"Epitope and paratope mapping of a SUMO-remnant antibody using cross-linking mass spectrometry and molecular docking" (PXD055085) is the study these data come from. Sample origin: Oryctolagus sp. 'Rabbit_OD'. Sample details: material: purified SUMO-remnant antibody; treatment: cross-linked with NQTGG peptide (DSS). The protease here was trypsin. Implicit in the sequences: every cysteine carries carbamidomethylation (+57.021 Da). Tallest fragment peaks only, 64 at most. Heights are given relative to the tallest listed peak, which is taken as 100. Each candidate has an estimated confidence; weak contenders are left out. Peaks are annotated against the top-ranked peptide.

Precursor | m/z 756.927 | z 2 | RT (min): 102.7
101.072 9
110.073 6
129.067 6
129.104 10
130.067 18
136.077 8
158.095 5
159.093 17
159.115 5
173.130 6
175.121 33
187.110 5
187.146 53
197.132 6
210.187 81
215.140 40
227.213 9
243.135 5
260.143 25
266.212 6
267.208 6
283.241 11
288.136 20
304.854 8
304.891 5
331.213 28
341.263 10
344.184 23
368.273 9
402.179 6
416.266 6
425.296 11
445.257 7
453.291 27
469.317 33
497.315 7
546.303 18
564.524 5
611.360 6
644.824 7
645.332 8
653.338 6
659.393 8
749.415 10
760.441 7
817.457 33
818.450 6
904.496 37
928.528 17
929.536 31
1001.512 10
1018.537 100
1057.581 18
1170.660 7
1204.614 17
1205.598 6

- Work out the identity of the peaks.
  imm. Q = 101.072 | y1-NH3+ = 158.095 | y1+ = 175.121 | a2+ = 187.146 | b2-H2O+ = 197.132 | b2+ = 215.140 | b3+ = 344.184 | y3+ = 416.266 | y5+ = 645.332 | y8+ = 928.528

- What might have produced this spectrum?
  #1 TLELQGLLNDLQR - 99%

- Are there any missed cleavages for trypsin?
  No missed cleavages.

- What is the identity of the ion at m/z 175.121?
  Peak m/z 175.121 -> y1+: the last residue (R), charge 1+.

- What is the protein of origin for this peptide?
  Desmoplakin (DSP, G1T4V7, Oryctolagus cuniculus), residues 1702 to 1714.